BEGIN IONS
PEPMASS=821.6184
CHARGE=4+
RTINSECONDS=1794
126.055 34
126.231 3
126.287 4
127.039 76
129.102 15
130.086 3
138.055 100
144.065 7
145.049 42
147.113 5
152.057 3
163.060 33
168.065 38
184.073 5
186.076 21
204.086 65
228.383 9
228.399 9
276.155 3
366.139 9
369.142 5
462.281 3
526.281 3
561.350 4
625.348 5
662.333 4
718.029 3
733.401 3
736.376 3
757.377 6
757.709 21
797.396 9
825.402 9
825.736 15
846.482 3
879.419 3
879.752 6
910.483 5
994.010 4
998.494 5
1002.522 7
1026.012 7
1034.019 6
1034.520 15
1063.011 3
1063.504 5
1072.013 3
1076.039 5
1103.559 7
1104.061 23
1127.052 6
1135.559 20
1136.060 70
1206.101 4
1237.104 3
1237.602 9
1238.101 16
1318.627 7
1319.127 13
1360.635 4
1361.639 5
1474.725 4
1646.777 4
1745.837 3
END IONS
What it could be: {"KM[+15.9949]IHVGDLPFHN[+1216.4229]GTEVEK": "90%"}
Mods: oxidation on M2 and an N-glycan of composition HexNAc2Hex5 on N12 | Backbone bonds with an ion: 7 of 17 | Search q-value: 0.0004 | Precursor neutral mass: 3282.444 Da
What each peak is: 138.055 HexNAc fragment oxonium; 204.086 HexNAc oxonium; 168.065 HexNAc-2H2O oxonium; 186.076 HexNAc-H2O oxonium; 1135.559 Y1 2+; 129.102 y1-H2O; 366.139 HexHexNAc oxonium; 797.396 b7; 144.065 HexNAc fragment oxonium; 1034.019 Y0 2+; 757.377 Y1 3+; 910.483 b8; 625.348 b5; 147.113 y1; 561.350 b5-CH4SO; 662.333 y6; 733.401 b7-CH4SO; 526.281 b4; 462.281 b4-CH4SO; 846.482 b8-CH4SO; 276.155 y2; 130.086 y1-NH3; 1237.104 Y2 2+

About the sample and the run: Species in the dataset: Spodoptera frugiperda and Trichoplusia ni. Experimental condition: strain: Sf9; material: whole cell lysate; medium: IPL-41 medium without additives; time: 4 days; extract: tryptic glycopeptides, IP-HILIC enriched; fraction: IP-HILIC fraction 35. The digest was prepared with trypsin. Data acquired on Orbitrap Exploris 480.